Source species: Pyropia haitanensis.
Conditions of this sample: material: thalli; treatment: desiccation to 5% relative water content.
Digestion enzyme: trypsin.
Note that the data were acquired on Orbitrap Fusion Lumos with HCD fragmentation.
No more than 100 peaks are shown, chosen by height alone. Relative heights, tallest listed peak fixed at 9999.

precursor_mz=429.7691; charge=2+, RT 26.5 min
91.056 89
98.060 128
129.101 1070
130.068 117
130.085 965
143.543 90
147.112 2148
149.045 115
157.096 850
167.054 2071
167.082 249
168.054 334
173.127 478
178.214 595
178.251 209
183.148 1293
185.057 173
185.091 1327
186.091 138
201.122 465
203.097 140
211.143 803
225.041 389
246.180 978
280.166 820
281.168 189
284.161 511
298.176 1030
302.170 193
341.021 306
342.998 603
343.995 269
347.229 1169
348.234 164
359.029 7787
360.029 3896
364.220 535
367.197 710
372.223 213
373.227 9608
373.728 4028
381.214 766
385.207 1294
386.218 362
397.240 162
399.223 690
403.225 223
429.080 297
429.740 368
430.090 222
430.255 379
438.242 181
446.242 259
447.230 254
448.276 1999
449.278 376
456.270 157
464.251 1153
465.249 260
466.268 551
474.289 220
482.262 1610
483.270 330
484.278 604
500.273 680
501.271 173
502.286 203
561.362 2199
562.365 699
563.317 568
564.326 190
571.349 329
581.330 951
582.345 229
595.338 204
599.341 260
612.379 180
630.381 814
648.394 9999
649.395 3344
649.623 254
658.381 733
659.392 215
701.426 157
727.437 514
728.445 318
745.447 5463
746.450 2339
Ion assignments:
y1 +K 147.11
y2 +V 246.18
y3 +T 347.23
y4 +T 448.28
y5 +L 561.36
y6 +S 648.39
y7 +P 745.45
y7^2+ 373.23
b2 +LP 211.14
b3 +S 298.18
y1-H2O 129.10
y1-NH3 130.09
y6-H2O 630.38
y7-H2O 727.44
y7-H2O^2+ 364.22
b3-H2O 280.17
a2 183.15
int. PS-CO 157.10
int. PS-H2O 167.08
int. SL-CO 173.13
int. PS 185.09
int. SL 201.12
int. SLT-H2O 284.16
int. SLT 302.17
int. PSLT 399.22
int. PSLTT 500.27
int. PSLTTV 599.34
b3-H2O isotope 281.17
y3 isotope 348.23
y7^2+ isotope 373.73
y4 isotope 449.28
y5 isotope 562.37
y6 isotope 649.40
y7-H2O isotope 728.45
y7 isotope 746.45
Best hit: LPSLTTVK, 99%
Mods: none
Monoisotopic mass: 857.5222 Da
Bonds covered: 7 of 7
Protein match: Uncharacterized protein (I4F81_007035, A0ACC3C3F5)
Position in protein: 329-336
Stretches of unproven order: none